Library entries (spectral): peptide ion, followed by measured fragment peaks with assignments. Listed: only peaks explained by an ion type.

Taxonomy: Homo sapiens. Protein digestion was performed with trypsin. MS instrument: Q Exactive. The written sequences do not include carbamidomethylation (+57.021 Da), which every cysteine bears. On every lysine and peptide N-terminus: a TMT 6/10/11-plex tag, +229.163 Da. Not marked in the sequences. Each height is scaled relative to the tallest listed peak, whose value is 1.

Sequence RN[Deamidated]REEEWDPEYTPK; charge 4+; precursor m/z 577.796
136.075  0.602 immonium Y
159.091  0.082 immonium W
199.107  0.125 internal TP
227.102  0.205 internal PE
230.170  0.417 intact tag
237.167  0.213 y2^2
251.152  0.077 b2^2
376.275  0.655 y1
386.271  0.196 b1
449.214  0.090 b8^3
473.327  1.000 y2
501.297  0.076 b2
513.762  0.044 b6-18^2
514.255  0.046 b6-17^2
522.766  0.061 b6^2
574.375  0.065 y3
606.801  0.035 b7-18^2
607.293  0.030 b7-17^2
615.810  0.066 b7^2
664.313  0.310 b8-18^2
673.319  0.314 b8^2
737.438  0.048 y4
777.854  0.036 b10-17^2
786.366  0.049 b10^2
Chance of being right: 0.99

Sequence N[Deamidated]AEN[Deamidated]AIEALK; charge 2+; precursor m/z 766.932
185.128  0.031 internal AI
230.169  0.761 intact tag
243.133  0.024 internal IE
314.170  0.030 internal AIE
345.196  1.000 b1
376.274  0.391 y1
385.207  0.025 internal AIEA
416.232  0.089 b2
489.358  0.141 y2
517.280  0.061 a3
545.276  0.109 b3
560.395  0.173 y3
642.291  0.031 b4-18
660.301  0.445 b4
689.436  0.120 y4
703.346  0.025 a5
731.339  0.110 b5
802.522  0.060 y5
844.425  0.042 b6
873.557  0.308 y6
971.565  0.023 y7-17
973.463  0.065 b7
988.581  0.053 y7
1044.500  0.040 b8
1188.660  0.117 y9
Chance of being right: 0.99

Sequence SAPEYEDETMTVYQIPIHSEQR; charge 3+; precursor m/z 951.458
110.071  0.565 immonium H
136.075  0.819 immonium Y
158.092  0.089 y1-17
175.118  0.228 y1
183.148  0.120 internal IP-28
211.143  0.100 internal IP
215.084  0.141 internal TM-18
225.098  0.117 internal HS
227.065  0.081 internal ED-18
227.102  0.142 internal PE
230.169  0.465 intact tag
233.094  0.079 internal TM
245.076  0.270 internal ED
292.128  0.158 internal YQ
293.113  0.103 internal EY
303.176  0.302 y2
317.201  0.216 b1
328.113  0.144 internal DET-18
346.123  0.158 internal DET
348.202  0.097 internal PIH
360.243  0.126 a2
388.237  0.553 b2
408.138  0.138 internal YED
482.199  0.119 internal HSEQ
519.250  0.129 y4
564.276  0.081 internal PIHSE
586.339  0.092 a4
614.333  1.000 b4
639.284  0.092 y5-17
656.309  0.289 y5
769.393  0.072 y6
777.395  0.486 b5
849.418  0.132 y7-17
866.444  0.956 y7
878.443  0.079 a6
906.438  0.501 b6
979.525  0.160 y8
1021.465  0.554 b7
1090.566  0.129 y9-17
1107.581  0.108 y9
1122.514  0.105 a8
1150.501  0.406 b8
1233.545  0.163 b9-18
1251.547  0.161 b9
1270.655  0.247 y10
Chance of being right: 0.99

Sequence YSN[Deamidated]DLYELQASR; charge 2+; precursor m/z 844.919
112.086  0.067 immonium R-17
136.076  0.386 immonium Y
158.092  0.144 y1-17
175.119  0.320 y1
230.170  1.000 intact tag
333.187  0.063 y3
365.238  0.163 a1
393.233  0.180 b1
480.265  0.089 b2
574.329  0.174 y5
595.291  0.227 b3
710.316  0.247 b4
823.402  0.176 b5
979.517  0.129 y8
986.467  0.067 b6
1094.549  0.149 y9
1115.511  0.091 b7
Chance of being right: 0.99